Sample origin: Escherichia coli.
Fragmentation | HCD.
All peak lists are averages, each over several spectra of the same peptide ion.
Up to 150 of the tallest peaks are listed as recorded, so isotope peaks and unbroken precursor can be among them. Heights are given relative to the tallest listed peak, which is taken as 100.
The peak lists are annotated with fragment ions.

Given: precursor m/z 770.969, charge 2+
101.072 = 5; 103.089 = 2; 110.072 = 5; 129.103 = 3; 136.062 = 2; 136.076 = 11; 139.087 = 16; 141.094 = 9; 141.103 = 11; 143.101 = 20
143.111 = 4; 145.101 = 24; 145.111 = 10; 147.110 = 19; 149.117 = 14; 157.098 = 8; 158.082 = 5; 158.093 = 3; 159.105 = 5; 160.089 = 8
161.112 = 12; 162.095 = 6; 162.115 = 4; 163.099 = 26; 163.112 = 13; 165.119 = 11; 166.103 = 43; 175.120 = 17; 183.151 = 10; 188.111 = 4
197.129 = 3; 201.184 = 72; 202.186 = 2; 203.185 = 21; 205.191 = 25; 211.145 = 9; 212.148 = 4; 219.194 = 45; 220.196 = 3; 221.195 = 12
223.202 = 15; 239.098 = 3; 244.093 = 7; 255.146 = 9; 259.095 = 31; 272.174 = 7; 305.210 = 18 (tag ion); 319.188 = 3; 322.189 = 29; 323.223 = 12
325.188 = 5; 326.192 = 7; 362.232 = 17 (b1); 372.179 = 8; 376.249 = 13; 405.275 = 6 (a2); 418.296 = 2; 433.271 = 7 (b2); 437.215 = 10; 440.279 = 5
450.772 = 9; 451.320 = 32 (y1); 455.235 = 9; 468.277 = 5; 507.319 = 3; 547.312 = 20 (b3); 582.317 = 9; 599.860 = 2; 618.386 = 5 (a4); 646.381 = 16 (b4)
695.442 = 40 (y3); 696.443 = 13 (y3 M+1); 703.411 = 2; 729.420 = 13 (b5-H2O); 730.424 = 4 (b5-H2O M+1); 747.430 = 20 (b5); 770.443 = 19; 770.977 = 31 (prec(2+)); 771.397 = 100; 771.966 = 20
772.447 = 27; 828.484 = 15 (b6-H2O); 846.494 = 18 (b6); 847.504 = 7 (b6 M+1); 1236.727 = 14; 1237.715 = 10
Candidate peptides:
* [iTRAQ8plex]-GANVTVPFK[iTRAQ8plex] (almost certain, 99%)
Modifications: an iTRAQ 8-plex tag on the N-terminus and an iTRAQ 8-plex tag on K9
Bond coverage: 7 of 8
Organism: Escherichia coli
Residues the ladder does not order: P7-F8